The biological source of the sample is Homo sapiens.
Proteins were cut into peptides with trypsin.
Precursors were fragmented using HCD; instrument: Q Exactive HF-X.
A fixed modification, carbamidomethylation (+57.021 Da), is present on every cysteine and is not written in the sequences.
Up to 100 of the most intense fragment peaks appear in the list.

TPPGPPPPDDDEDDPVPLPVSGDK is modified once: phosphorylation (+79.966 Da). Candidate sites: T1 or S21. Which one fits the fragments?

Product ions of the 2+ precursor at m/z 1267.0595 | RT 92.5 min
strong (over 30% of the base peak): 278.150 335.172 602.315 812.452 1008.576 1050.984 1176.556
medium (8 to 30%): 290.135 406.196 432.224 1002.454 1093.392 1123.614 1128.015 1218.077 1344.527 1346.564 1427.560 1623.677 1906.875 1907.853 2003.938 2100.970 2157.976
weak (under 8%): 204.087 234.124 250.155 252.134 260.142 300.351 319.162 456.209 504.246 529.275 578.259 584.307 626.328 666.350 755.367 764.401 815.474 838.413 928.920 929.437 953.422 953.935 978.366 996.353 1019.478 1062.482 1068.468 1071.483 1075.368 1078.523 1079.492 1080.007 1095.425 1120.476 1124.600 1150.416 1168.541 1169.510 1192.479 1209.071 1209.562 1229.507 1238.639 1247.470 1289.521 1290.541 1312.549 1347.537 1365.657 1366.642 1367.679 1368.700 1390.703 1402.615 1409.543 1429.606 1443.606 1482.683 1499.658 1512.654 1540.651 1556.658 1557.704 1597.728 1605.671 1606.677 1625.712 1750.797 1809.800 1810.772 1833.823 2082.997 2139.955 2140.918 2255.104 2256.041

The assignment to T1 agrees with y6 at 602.315, y8 at 812.452 and y10 at 1008.576, while the assignment to S21 does not. The site turns out to be T1: T[Phospho]PPGPPPPDDDEDDPVPLPVSGDK.

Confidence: 0.99
Fragment annotation: 319.162 [y3 +GDK]; 406.196 [y4 +S]; 602.315 [y6 +PV]; 812.452 [y8 +PL]; 1008.576 [y10 +PV]; 1123.614 [y11 +D]; 1238.639 [y12 +D]; 1367.679 [y13 +E]; 1482.683 [y14 +D]; 1597.728 [y15 +D]; 1809.800 [y17 +PD]; 1906.875 [y18 +P]; 953.935 [y18^2]; 2003.938 [y19 +P]; 1002.454 [y19^2]; 2100.970 [y20 +P]; 1050.984 [y20^2]; 2157.976 [y21 +G]; 1079.492 [y21^2]; 1128.015 [y22^2 +P]; 1176.556 [y23^2 +P]; 584.307 [y6-H2O]; 2139.955 [y21-H2O]; 2140.918 [y21-NH3]; 278.150 [b3-H3PO4]; 335.172 [b4-H3PO4]; 432.224 [b5-H3PO4]; 529.275 [b6-H3PO4]; 626.328 [b7-H3PO4]; 838.413 [b9-H3PO4]; 953.422 [b10-H3PO4]; 1068.468 [b11-H3PO4]; 1312.549 [b13-H3PO4]; 1427.560 [b14-H3PO4]; 1623.677 [b16-H3PO4]; 1833.823 [b18-H3PO4]; 1218.077 [precursor-H3PO4^2]; 252.134 [int PPG]; 456.209 [int PVSGD]; 504.246 [int PPPPD]